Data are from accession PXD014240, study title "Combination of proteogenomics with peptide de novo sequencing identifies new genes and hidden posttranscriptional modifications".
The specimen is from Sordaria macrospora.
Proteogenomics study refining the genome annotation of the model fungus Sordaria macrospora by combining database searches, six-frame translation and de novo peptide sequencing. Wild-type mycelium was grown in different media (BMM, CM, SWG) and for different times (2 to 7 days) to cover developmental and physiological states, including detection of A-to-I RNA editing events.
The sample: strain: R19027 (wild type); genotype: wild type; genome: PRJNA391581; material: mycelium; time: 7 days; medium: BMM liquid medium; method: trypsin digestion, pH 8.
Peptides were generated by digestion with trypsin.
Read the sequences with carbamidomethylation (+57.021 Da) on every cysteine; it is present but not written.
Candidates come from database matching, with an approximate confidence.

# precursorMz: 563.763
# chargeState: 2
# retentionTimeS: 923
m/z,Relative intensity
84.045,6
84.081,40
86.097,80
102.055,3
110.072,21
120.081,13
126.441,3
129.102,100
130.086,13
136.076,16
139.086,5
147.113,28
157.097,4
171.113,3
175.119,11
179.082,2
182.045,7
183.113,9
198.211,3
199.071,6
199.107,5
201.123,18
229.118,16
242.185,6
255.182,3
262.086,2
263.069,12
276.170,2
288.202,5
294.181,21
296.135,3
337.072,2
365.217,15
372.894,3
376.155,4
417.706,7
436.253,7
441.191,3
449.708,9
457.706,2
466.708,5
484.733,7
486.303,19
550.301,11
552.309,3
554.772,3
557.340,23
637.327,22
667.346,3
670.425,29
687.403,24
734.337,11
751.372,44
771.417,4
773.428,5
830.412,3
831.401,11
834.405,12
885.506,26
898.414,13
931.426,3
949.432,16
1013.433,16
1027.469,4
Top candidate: LDM[+15.9949]NSNAAFK
Assignment confidence: 99%
Modified residues: oxidation on M3
Formula: C47H75N13O17S
Monoisotopic mass: 1125.5125 Da
Intensity explained: 64%
Backbone bonds with an ion: 9 of 9
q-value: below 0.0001
Organism: Sordaria macrospora
Precursor neutral mass: 1125.511 Da
Fragment assignments: {"147.11": "y1", "294.18": "y2", "365.22": "y3", "436.25": "y4", "550.30": "y5", "637.33": "y6", "751.37": "y7", "898.41": "y8", "449.71": "y8++", "1013.43": "y9", "229.12": "b2", "376.16": "b3", "129.10": "y1-H2O", "130.09": "y1-NH3", "276.17": "y2-H2O", "734.34": "y7-NH3", "834.41": "y8-CH4SO", "417.71": "y8-CH4SO++", "441.19": "y8-NH3++", "949.43": "y9-CH4SO", "201.12": "a2", "262.09": "int M[+15.9949]N", "263.07": "int DM[+15.9949]", "84.08": "immonium K-NH3", "86.10": "immonium L/I", "120.08": "immonium F"}